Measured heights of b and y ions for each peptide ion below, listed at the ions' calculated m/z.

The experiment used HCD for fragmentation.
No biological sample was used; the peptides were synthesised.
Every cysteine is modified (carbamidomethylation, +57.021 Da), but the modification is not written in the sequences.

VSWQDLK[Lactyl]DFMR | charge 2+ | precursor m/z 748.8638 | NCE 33
175.119 21.4 y1
187.108 6.1 b2
306.159 9.0 y2
373.187 5.1 b3
441.231 1.2 y6++
453.228 25.0 y3
562.774 1.3 y8++
568.255 30.3 y4
616.273 1.9 b5
655.814 1.2 y9++
768.371 36.0 y5
881.455 43.4 y6
996.482 100.0 y7
1124.541 60.0 y8
1310.620 16.2 y9
1397.652 14.7 y10

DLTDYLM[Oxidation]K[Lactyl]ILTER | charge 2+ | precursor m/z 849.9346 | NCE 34
175.119 68.9 y1
229.118 82.0 b2
304.162 27.0 y2
330.166 21.5 b3
405.209 85.7 y3
445.193 26.2 b4
489.768 7.1 y7++
518.293 100.0 y4
608.256 11.1 b5
631.377 69.2 y5
831.493 87.3 y6
978.529 57.8 y7
1091.613 42.3 y8
1254.676 14.8 y9
1369.703 24.4 y10
1470.751 12.0 y11

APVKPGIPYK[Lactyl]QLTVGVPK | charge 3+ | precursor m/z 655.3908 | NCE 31
147.113 100.0 y1
169.097 21.9 b2
244.166 99.8 y2
268.166 75.0 b3
343.234 10.8 y3
396.261 20.3 b4
400.255 11.1 y4
421.261 18.8 y8++
499.324 2.0 y5
521.319 5.3 y9++
562.329 7.3 b10++
600.372 12.2 y6
651.377 11.4 y11++
663.419 44.8 b7
713.456 6.9 y7
784.956 7.4 y14++
841.514 18.1 y8
898.538 1.4 y16++
923.535 1.6 b9
1041.630 10.6 y9
1204.694 1.7 y10
1568.905 6.0 y14

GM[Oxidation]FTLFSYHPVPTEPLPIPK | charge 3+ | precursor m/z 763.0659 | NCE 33
147.113 13.8 y1
205.064 53.5 b2
244.166 100.0 y2
352.133 8.2 b3
453.180 4.1 b4
454.302 23.4 y4
496.295 6.6 y9++
662.885 5.9 y12++
664.439 17.9 y6
787.932 6.8 y14++
861.467 6.3 y15++
918.009 3.2 y16++
968.533 9.0 y17++
991.582 38.1 y9
1042.067 12.5 y18++
1090.651 4.7 y10
1187.703 60.4 y11
1324.762 7.2 y12